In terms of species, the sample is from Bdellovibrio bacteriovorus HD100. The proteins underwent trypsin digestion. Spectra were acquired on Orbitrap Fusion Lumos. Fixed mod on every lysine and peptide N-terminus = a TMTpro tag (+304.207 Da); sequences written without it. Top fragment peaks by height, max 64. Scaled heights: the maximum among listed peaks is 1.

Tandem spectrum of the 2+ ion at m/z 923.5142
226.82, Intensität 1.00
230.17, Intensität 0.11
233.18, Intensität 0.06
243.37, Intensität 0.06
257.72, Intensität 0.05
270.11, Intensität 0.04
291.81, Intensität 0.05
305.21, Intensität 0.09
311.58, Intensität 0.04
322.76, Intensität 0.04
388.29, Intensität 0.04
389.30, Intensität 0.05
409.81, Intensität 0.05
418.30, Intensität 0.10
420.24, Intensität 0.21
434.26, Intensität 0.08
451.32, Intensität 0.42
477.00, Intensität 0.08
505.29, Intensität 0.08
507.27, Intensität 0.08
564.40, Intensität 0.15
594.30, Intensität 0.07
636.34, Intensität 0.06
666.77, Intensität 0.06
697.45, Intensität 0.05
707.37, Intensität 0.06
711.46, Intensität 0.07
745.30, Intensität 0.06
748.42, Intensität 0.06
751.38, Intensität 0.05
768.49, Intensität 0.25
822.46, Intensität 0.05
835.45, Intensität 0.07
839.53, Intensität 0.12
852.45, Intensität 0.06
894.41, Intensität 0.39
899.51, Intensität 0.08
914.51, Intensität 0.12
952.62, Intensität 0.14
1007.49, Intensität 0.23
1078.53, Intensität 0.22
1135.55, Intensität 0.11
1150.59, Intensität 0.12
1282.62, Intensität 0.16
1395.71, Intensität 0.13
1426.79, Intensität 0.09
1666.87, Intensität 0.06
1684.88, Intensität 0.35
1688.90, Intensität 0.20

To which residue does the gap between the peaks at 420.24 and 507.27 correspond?
The interval measures 87.03 and matches serine (S), residue mass 87.03.

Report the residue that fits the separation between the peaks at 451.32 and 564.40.
The distance between the peaks is 113.08, which fits the residue mass of leucine or isoleucine (L/I), 113.08.

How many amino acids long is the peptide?
Residue count: 12.

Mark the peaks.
{"451.32": "y(1)", "564.40": "y(2)", "711.46": "y(3)", "768.49": "y(4)", "839.53": "y(5)", "952.62": "y(6)", "1426.79": "y(11)", "420.24": "b(1)", "507.27": "b(2)", "594.30": "b(3)", "894.41": "b(6)", "1007.49": "b(7)", "1078.53": "b(8)", "1135.55": "b(9)", "1282.62": "b(10)", "1395.71": "b(11)", "914.51": "p-H2O++", "305.21": "whole tag"}

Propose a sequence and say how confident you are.
DSSGQDLAGFLK
Confidence in the match: 99%
Other possibilities: none

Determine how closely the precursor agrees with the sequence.
The calculated m/z equals 923.5137; accordingly, the error equals +0.5 ppm.

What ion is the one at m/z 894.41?
m/z 894.41 represents b(6), namely the first 6 residues (DSSGQD), charge 1+.

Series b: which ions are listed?
b1, b2, b3, b6, b7, b8, b9, b10 and b11.